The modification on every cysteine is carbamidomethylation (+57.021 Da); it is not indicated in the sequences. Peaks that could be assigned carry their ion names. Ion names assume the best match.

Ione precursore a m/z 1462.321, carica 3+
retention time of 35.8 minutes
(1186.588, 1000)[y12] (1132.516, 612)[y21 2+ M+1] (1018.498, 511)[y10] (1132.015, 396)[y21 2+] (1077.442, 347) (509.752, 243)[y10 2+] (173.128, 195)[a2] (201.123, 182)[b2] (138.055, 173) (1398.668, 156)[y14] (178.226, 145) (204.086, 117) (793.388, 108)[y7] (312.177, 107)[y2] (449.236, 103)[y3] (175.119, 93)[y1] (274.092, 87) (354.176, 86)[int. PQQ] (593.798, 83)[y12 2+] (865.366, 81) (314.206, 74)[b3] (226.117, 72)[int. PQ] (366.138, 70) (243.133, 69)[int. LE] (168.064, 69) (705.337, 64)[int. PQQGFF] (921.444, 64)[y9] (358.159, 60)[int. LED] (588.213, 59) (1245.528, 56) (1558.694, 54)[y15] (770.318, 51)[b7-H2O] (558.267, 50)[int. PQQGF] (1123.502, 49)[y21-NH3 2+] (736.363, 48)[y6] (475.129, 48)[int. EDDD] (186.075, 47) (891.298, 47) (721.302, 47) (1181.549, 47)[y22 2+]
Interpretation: SLLEDDDMGDLVDAEEYLVPQQGFFCPDPAPGAGGMVHHR
Reliability: highly likely
PTMs: only the fixed ones | Theoretical neutral mass: 4383.9511 Da | From protein: Receptor tyrosine-protein kinase erbB-2 (ERBB2, P04626) | Protein positions: 1007-1046

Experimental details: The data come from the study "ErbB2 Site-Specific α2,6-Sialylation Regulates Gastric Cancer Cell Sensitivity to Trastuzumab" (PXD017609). The sample is from Homo sapiens. Sample conditions: material: ErbB2 immunoprecipitate, gel band. The proteins had been digested by trypsin. Acquisition: HCD on Orbitrap Fusion.